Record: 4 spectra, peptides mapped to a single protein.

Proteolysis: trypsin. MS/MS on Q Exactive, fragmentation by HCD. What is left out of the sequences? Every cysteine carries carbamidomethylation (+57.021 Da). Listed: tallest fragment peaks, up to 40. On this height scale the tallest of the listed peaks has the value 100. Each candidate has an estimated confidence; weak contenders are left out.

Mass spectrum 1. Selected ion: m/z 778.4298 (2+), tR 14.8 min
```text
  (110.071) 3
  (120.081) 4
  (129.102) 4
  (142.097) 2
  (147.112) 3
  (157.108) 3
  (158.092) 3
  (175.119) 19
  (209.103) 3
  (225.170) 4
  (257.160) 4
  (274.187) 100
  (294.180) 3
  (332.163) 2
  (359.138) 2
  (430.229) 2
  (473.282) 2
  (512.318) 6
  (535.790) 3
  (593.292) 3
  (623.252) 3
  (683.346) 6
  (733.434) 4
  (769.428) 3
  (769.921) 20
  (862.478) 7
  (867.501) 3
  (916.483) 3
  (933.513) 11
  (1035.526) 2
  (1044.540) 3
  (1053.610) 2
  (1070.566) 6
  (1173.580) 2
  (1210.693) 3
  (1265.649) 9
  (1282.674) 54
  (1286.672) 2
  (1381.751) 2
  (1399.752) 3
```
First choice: RLIEQGGISVNDVR (confident)
Peak labels:
175.119  y1 +R
274.187  y2 +V
916.483  y9
1044.540  y10 +Q
1173.580  y11 +E
1286.672  y12 +I
1399.752  y13 +L
512.318  b4
867.501  b8
1053.610  b10 +SV
1282.674  b12 +ND
1381.751  b13 +V
157.108  y1-H2O
158.092  y1-NH3
257.160  y2-NH3
1265.649  b12-NH3
769.428  prec-H2O++
769.921  prec-NH3++
Probably mixed in: GGANDAHAEFLAQVR (2+), giving y4 473.282, b7 623.252, y6 733.434, y7 862.478, y8 933.513, y9 1070.566

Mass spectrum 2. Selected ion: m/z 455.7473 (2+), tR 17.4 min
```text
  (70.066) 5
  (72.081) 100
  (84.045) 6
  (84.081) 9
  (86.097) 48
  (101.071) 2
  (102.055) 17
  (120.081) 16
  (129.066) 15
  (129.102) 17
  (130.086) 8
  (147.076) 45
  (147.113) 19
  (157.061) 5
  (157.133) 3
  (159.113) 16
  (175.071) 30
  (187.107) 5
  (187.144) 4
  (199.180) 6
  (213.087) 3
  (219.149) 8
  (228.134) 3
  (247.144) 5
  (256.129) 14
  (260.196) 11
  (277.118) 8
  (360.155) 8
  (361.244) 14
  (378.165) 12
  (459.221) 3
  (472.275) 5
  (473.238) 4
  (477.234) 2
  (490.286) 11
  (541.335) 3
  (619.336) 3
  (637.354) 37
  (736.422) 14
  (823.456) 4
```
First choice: SSVFETLK (confident)
Peak labels:
147.113  y1 +K
260.196  y2 +L
361.244  y3 +T
490.286  y4 +E
637.354  y5 +F
736.422  y6 +V
823.456  y7 +S
175.071  b2 +SS
129.102  y1-H2O
130.086  y1-NH3
472.275  y4-H2O
157.061  b2-H2O
256.129  b3-H2O
147.076  a2
159.113  internal SV-CO
187.107  internal SV
219.149  internal VF-CO
247.144  internal VF
277.118  internal FE
360.155  internal FET-H2O
378.165  internal FET
477.234  internal VFET
72.081  imm. V
84.045  imm. E-H2O
84.081  imm. K-NH3
86.097  imm. L/I
102.055  imm. E
120.081  imm. F

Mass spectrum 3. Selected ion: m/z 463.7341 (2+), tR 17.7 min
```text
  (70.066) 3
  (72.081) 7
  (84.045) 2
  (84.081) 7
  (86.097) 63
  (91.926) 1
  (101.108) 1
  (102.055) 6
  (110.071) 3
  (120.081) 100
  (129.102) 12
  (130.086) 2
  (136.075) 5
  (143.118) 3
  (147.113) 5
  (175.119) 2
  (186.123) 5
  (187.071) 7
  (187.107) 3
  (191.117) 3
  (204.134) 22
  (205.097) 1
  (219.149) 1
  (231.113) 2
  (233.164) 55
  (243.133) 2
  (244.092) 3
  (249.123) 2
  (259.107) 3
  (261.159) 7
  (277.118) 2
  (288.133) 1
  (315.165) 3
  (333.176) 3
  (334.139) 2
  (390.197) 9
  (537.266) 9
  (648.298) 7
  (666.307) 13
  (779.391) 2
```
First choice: FIEFGEGK (confident)
Peak labels:
147.113  y1 +K
204.134  y2 +G
333.176  y3 +E
666.307  y6 +EFG
779.391  y7 +I
261.159  b2 +FI
390.197  b3 +E
537.266  b4 +F
129.102  y1-H2O
130.086  y1-NH3
186.123  y2-H2O
187.107  y2-NH3
315.165  y3-H2O
648.298  y6-H2O
233.164  a2
187.071  internal GE
205.097  internal FG
243.133  internal IE
244.092  internal GEG
249.123  internal EF-CO
259.107  internal EF-H2O
277.118  internal EF
334.139  internal EFG
84.045  imm. E-H2O
84.081  imm. K-NH3
86.097  imm. L/I
101.108  imm. K
102.055  imm. E
120.081  imm. F

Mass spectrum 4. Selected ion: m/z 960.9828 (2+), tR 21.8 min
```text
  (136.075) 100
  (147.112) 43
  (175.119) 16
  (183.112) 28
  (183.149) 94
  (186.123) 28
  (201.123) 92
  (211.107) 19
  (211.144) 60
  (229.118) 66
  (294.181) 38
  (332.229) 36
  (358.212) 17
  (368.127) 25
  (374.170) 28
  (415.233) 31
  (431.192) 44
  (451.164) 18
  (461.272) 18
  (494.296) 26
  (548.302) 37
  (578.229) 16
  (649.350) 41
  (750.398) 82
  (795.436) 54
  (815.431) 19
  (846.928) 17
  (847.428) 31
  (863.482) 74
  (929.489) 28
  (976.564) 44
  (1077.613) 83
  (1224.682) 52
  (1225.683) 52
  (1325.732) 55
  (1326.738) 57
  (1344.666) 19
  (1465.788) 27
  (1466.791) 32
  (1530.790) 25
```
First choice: EVYGM(+15.99)TFTLLTTSEGKK (confident)
Peak labels:
147.112  y1 +K
332.229  y3 +GK
461.272  y4 +E
548.302  y5 +S
649.350  y6 +T
750.398  y7 +T
863.482  y8 +L
976.564  y9 +L
1077.613  y10 +T
1224.682  y11 +F
1325.732  y12 +T
846.928  y15++ +YGM(+15.99)
229.118  b2 +EV
1465.788  y14-CH4SO
211.107  b2-H2O
374.170  b3-H2O
431.192  b4-H2O
578.229  b5-H2O
201.123  a2
186.123  internal GK
368.127  internal YGM(+15.99)
136.075  imm. Y
847.428  y15++ 13C
1225.683  y11 13C
1326.738  y12 13C
1466.791  y14-CH4SO 13C

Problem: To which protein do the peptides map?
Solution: Tyrosine--tRNA ligase (tyrS, A3DDC9, Acetivibrio thermocellus).

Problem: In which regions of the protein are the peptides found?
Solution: SSVFETLK (2-9), FIEFGEGK (109-116), EVYGMTFTLLTTSEGKK (212-228), RLIEQGGISVNDVR (362-375).

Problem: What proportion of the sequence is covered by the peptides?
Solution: Coverage = 47/408 residues = 12%.